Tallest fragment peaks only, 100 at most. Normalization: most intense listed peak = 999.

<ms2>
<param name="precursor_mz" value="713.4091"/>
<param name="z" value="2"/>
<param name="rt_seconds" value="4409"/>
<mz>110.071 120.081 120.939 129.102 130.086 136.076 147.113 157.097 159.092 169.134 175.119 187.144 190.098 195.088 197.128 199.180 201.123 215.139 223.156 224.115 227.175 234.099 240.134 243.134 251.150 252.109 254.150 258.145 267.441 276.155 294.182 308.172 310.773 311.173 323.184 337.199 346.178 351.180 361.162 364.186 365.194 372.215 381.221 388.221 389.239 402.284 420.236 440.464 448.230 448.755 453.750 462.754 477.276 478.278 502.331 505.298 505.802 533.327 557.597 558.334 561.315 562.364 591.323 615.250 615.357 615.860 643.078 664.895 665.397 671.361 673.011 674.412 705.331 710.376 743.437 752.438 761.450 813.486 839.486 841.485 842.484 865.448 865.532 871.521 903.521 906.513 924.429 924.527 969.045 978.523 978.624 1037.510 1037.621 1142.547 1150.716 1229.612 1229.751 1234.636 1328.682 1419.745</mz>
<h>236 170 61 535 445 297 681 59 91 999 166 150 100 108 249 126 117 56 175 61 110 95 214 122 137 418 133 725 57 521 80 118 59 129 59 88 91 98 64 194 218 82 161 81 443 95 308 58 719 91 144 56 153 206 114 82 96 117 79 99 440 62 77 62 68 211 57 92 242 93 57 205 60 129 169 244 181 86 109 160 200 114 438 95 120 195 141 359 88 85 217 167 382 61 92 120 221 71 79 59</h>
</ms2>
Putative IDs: {"PVGGHILSYLLEK": 0.90, "PVGGHIISYLIEK": 0.10}
Modified residues: none
Elemental formula: C67H108N16O18
Calculated monoisotopic mass: 1424.8028 Da
Cleavages seen: 11 of 12
Measured neutral mass: 1424.804 Da
Fragment ions under the best match: 147.113: y1; 276.155: y2; 389.239: y3; 502.331: y4; 665.397: y5; 558.334: y9++; 615.357: y11++; 664.895: y12++; 197.128: b2; 254.150: b3; 311.173: b4; 448.230: b5; 561.315: b6; 381.221: b8++; 462.754: b9++; 129.102: y1-H2O; 130.086: y1-NH3; 258.145: y2-H2O; 372.215: y3-NH3; 453.750: b9-H2O++; 169.134: a2; 420.236: a5; 252.109: internal-GGH; 308.172: internal-GHI; 346.178: internal-LSY-H2O; 351.180: internal-VGGH; 364.186: internal-LSY; 365.194: internal-GGHI; 477.276: internal-ILSY; 110.071: Imm-H; 136.076: Imm-Y

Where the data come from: Sampled organism(s): Homo sapiens. The sample: clinical group: histologically normal; time: adult; material: lung; extract: SDS-PAGE gel protein fractionation; method: gel fractionation, LTQ Orbitrap Elite; fraction: 07. Acquired with HCD fragmentation.